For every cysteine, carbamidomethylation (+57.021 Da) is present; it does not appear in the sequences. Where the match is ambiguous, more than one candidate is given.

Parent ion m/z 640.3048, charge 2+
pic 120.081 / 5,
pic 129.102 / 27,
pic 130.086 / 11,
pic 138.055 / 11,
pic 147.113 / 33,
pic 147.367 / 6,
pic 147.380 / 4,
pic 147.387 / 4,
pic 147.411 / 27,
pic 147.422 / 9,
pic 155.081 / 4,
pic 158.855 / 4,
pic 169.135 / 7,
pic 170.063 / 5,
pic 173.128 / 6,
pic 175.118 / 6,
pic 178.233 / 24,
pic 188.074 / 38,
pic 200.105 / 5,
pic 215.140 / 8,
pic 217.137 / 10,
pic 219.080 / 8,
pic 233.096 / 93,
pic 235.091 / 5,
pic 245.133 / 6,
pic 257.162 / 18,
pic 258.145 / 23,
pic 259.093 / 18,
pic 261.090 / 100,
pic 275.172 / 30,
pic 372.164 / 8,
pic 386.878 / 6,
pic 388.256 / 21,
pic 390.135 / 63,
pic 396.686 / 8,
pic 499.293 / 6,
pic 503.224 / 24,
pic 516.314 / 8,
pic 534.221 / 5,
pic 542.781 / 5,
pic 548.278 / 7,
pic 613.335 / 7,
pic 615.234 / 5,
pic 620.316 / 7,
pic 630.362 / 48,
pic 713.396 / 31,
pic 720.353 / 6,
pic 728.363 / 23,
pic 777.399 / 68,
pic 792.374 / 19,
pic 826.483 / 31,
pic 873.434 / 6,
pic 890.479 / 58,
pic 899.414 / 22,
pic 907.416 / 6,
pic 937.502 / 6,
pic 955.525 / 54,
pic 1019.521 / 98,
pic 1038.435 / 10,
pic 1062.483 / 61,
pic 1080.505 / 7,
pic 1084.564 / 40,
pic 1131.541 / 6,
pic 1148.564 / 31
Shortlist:
1. MEELM(ox)NQLQK: secure, 99%
Chemical formula: C52H90N14O19S2
Intensity explained: 69%
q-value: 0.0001
Source protein: Phosducin-like protein (LOC113507826, A0A7E5X070)
Position in protein: 136-145
Species: Trichoplusia ni
Stretches of unproven order: none
Interpreted peaks:
b2 261.090
y8 1019.521
a2 233.096
y6 777.399
b3 390.135
y7 890.479
y8-CH4SO 955.525
y5 630.362
y9-CH4SO 1084.564
y1 147.113
y9 1148.564
y6-CH4SO 713.396
y7-CH4SO 826.483
y2 275.172
y1-H2O 129.102
b4 503.224
y2-NH3 258.145
y3 388.256
y2-H2O 257.162
int. EE 259.093
y1-NH3 130.086
y4 516.314
y5-NH3 613.335
y4-NH3 499.293
y9-NH3 1131.541

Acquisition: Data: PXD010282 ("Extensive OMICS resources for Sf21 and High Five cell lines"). Organisms in this study: Spodoptera frugiperda and Trichoplusia ni. Conditions of this sample: strain: High Five; material: cells; extract: tryptic peptides, high pH reversed-phase prefractionated; method: MaxQuant Andromeda peak list, HCD FTMS. The proteins were cleaved with trypsin. Fragment m/z values are singly charged equivalents where a charge could be assigned, and as recorded otherwise.